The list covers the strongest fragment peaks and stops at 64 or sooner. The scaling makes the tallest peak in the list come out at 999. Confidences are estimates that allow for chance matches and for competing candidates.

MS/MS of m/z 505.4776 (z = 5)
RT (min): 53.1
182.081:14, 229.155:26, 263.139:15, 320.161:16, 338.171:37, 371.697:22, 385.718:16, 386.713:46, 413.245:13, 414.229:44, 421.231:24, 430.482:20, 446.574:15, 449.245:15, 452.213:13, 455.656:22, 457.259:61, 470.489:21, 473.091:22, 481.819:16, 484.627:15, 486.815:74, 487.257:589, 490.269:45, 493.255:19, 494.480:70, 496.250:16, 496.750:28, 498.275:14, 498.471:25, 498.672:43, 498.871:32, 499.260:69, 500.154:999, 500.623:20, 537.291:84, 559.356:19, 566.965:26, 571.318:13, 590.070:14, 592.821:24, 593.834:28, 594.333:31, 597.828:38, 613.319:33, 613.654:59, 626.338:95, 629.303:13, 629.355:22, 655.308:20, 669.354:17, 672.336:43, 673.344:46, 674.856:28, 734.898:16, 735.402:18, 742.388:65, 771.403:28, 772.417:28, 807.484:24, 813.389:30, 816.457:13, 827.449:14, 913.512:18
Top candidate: QNKIDLITEPNAISQHDAIKKF, probability 60%
Observed mass: 2522.352 Da
What each peak is: 413.245 b(7)^2, 421.231 y(7)-17^2, 490.269 y(13)^3, 537.291 y(9)^2, 566.965 y(15)^3, 593.834 y(10)^2, 594.333 y(10)^2 iso1, 629.355 y(11)^2, 669.354 b(12)^2, 734.898 y(13)^2, 735.402 y(13)^2 iso1

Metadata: Source species: Chlamydomonas reinhardtii. The sample: run type: fraction series; strain: UTEX 90; material: whole-cell native extract; treatment: DSSO crosslinking (0.5 mM, 1 hour); extract: size exclusion chromatography fraction of native extract; fraction: SEC fraction 14. Digested with chymotrypsin. MS instrument: Orbitrap Fusion Lumos | fragmentation: CID.